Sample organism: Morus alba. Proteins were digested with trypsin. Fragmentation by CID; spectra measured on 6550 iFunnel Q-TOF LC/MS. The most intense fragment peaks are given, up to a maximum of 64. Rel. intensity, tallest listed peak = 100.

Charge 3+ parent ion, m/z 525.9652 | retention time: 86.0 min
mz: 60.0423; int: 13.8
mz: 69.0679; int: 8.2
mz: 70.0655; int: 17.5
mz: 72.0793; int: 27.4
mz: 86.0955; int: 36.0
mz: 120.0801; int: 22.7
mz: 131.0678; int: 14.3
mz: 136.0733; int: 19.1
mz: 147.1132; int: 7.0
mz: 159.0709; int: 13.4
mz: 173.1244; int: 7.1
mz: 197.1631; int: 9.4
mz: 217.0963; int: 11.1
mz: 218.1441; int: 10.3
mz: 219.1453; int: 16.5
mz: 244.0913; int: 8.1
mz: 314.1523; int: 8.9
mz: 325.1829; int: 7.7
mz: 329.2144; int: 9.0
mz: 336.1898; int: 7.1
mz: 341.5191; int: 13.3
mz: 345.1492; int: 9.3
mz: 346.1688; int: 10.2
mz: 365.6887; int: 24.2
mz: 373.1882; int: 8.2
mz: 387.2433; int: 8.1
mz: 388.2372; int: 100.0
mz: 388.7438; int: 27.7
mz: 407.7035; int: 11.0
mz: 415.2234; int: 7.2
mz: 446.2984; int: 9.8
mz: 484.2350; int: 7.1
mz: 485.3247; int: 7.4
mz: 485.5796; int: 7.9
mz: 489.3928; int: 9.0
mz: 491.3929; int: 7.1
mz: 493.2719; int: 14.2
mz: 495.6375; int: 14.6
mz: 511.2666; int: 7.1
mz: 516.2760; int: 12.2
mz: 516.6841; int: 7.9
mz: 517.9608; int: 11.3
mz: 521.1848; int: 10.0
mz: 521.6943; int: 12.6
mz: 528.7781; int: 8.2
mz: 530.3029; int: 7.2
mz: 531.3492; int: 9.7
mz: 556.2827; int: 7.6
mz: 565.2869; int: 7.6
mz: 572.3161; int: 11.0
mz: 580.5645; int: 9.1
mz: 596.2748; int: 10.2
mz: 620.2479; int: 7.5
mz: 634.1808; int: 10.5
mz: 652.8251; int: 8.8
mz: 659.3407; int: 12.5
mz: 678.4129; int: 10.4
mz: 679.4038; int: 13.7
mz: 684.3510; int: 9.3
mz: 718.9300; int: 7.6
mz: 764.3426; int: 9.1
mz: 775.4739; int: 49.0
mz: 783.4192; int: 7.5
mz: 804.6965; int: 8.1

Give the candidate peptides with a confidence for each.
VFSVPEAAPFTAVLK (near certain, 99%)

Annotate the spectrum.
147.1132 -> y1+ +K, 531.3492 -> y5+, 678.4129 -> y6+ +F, 775.4739 -> y7+ +P, 388.2372 -> y7++, 572.3161 -> y11++, 530.3029 -> b5+, 659.3407 -> b6+ +E, 783.4192 -> b8-H2O+, 219.1453 -> a2+, 70.0655 -> imm P, 72.0793 -> imm V, 86.0955 -> imm L/I, 120.0801 -> imm F